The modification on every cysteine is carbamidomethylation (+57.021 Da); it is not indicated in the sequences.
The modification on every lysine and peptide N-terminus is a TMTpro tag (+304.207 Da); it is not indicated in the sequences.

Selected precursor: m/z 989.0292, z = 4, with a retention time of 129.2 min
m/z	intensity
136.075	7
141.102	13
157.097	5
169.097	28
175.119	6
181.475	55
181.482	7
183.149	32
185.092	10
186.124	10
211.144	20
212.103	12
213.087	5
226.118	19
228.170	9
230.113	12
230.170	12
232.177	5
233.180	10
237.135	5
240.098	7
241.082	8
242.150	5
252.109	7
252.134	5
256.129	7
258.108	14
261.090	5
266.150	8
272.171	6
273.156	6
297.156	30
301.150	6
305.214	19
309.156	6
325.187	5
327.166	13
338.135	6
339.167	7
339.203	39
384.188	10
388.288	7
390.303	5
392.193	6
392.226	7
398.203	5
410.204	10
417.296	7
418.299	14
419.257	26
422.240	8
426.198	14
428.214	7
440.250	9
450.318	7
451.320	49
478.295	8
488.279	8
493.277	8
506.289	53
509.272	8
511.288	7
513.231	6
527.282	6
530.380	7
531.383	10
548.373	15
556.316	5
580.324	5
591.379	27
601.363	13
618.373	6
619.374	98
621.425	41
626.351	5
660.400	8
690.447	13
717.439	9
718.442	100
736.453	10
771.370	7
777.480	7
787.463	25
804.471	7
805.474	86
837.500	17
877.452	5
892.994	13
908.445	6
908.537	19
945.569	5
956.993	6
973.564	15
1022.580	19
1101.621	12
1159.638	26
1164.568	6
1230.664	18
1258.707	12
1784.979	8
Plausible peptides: {"NSLVSPAQEPAPLQTAMEPQTTVVHNATDGIK": "very high, 99%"}
Mods: only the fixed ones; Monoisotopic mass: 3952.0861 Da; Error: +0.4 ppm; Order taken from the database: P6-A7, P10-E18, P19-V23, G30-I31
Matched peaks:
mz,ion
141.102,internal-PA-CO
157.097,internal-SP-CO
169.097,internal-PA
183.149,internal-PL-CO
185.092,internal-SP
211.144,internal-PL
212.103,internal-QT-H2O
226.118,internal-PQ
230.113,internal-QT
237.135,internal-VH
240.098,internal-QE-H2O
242.150,internal-LQ
252.109,internal-HN
256.129,internal-SPA
258.108,internal-QE
261.090,internal-ME
266.150,internal-PAP
297.156,internal-PAQ
301.150,internal-QTA
305.214,cleaved tag
309.156,internal-PQT-H2O
327.166,internal-PQT
339.203,internal-PLQ
384.188,internal-SPAQ
419.257,b1
426.198,internal-PAQE
428.214,internal-PQTT
440.250,internal-PLQT
451.320,y1
478.295,a2
488.279,b2-H2O
506.289,b2
511.288,internal-PLQTA
527.282,internal-PQTTV
580.324,y8(2+)
591.379,a3
601.363,b3-H2O
619.374,b3
621.425,y3
626.351,internal-PQTTVV
690.447,a4
718.442,b4
736.453,y4
777.480,a5
787.463,b5-H2O
805.474,b5
837.500,y5
892.994,y14(2+)
908.537,y6
945.569,a7
973.564,b7
1022.580,y7
1101.621,b8
1159.638,y8
1230.664,b9
1258.707,y9
1784.979,y14

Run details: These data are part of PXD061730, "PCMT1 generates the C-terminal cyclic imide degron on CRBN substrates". Species in the dataset: Homo sapiens and Mus musculus. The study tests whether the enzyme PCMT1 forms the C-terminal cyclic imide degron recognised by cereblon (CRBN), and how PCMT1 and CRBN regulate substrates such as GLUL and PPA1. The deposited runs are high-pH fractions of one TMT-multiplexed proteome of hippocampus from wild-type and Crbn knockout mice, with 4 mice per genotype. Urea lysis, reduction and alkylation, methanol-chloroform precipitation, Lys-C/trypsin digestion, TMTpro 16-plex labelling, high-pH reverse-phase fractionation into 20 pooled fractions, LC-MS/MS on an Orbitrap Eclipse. Recorded for this sample: run type: fraction series; material: hippocampus; tmt channels: wild type and Crbn knockout mice (4 each); fraction: 7. The sample was digested using trypsin. MS2 spectra: HCD, acquired on Orbitrap Eclipse.